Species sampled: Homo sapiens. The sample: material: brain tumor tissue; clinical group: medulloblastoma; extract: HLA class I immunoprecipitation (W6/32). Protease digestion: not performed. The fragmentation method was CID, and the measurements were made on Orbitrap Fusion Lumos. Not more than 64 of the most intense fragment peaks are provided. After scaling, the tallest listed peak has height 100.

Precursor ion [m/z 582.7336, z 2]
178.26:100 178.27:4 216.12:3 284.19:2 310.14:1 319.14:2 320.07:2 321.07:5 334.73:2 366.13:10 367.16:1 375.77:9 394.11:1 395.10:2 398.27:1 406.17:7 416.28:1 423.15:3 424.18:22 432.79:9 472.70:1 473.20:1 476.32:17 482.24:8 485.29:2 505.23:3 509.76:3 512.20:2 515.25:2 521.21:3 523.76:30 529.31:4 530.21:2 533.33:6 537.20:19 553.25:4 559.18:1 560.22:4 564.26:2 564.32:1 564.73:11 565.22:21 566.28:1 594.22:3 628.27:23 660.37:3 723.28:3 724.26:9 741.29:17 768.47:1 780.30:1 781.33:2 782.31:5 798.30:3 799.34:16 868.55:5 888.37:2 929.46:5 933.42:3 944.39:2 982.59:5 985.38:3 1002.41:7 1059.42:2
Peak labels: 628.27 is y7, 424.18 is y5, 537.20 is b5, 741.29 is b7, 799.34 is y9, 366.13 is b3, 724.26 is b7-NH3, 406.17 is y5-H2O, 1002.41 is b10, 782.31 is y9-NH3, 553.25 is y6-H2O, 985.38 is b10-NH3, 723.28 is b7-H2O, 423.15 is b4, 594.22 is b6, 798.30 is b8, 319.14 is internal-NGF, 944.39 is y10-H2O, 1059.42 is b11, 781.33 is y9-H2O, 367.16 is y4, 780.30 is b8-H2O, 310.14 is y3
Likeliest peptide: SDYGNGFGGFGS (0.99)
Modifications: none
Molecular formula: C51H65N13O19
Theoretical neutral mass: 1163.4520 Da
Protein match: Heterogeneous nuclear ribonucleoprotein A0 (HNRNPA0, Q13151)
Residues: 246-257
Taxon: Homo sapiens
Neutral mass: 1163.453 Da
Order not fixed by the main ion series: S1-Y3